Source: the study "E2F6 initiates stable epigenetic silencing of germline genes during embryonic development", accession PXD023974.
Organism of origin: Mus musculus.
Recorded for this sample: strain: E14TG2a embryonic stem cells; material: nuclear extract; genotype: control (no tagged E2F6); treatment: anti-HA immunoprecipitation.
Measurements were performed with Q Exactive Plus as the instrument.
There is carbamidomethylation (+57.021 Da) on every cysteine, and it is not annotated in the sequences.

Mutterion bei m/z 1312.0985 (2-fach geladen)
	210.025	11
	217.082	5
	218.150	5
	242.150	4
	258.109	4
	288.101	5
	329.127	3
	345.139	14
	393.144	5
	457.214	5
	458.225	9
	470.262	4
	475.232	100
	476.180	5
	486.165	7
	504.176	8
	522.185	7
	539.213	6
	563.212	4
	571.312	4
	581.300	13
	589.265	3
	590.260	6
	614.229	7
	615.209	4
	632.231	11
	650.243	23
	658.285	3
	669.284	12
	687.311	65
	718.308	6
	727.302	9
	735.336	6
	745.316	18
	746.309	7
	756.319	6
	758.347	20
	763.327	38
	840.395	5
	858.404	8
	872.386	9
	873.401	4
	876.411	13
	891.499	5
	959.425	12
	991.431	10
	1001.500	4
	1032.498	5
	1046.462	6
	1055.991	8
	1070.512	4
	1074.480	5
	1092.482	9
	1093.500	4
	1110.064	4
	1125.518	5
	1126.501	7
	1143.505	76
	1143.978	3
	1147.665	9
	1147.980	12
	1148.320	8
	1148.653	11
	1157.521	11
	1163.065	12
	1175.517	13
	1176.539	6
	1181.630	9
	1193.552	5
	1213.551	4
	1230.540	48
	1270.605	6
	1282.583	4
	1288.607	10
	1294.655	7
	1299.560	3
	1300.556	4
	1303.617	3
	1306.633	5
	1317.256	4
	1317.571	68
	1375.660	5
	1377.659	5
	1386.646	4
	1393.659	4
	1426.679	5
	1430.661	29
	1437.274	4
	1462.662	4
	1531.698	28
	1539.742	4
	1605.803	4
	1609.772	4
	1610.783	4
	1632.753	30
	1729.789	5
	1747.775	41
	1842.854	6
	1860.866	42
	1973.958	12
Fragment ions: [(218.150, "y2 +AK"), (475.232, "y4 +PC"), (590.260, "y5 +D"), (687.311, "y6 +P"), (758.347, "y7 +A"), (872.386, "y8 +N"), (959.425, "y9 +S"), (1046.462, "y10 +S"), (1143.505, "y11 +P"), (1230.540, "y12 +S"), (1317.571, "y13 +S"), (1430.661, "y14 +L"), (1531.698, "y15 +T"), (1632.753, "y16 +T"), (1747.775, "y17 +D"), (1860.866, "y18 +L"), (1973.958, "y19 +I"), (393.144, "b4"), (522.185, "b5 +E"), (650.243, "b6 +Q"), (763.327, "b7 +I"), (876.411, "b8 +L"), (991.431, "b9 +D"), (1092.482, "b10 +T"), (1306.633, "b12 +TL"), (1393.659, "b13 +S"), (1299.560, "y13-H2O"), (1300.556, "y13-NH3"), (1842.854, "y18-H2O"), (288.101, "b3-H2O"), (504.176, "b5-H2O"), (632.231, "b6-H2O"), (745.316, "b7-H2O"), (746.309, "b7-NH3"), (858.404, "b8-H2O"), (1074.480, "b10-H2O"), (1175.517, "b11-H2O"), (1288.607, "b12-H2O"), (1462.662, "b14-H2O"), (735.336, "a7"), (217.082, "int SE"), (242.150, "int QI"), (258.109, "int EQ"), (329.127, "int PCA"), (345.139, "int SEQ"), (458.225, "int SEQI"), (470.262, "int QILD"), (476.180, "int MSEQ"), (873.401, "y8 13C"), (1093.500, "b10 13C"), (1176.539, "b11-H2O 13C")]
Top hit: SSMSEQILDTTLSSPSSNAPDPCAK
How sure: confident
Intensity explained: 75% | Bond coverage: 19 of 24 | From protein: Nuclear envelope pore membrane protein POM 121 (Pom121, Q8K3Z9) | Location: 260-284 | Protein's organism: Mus musculus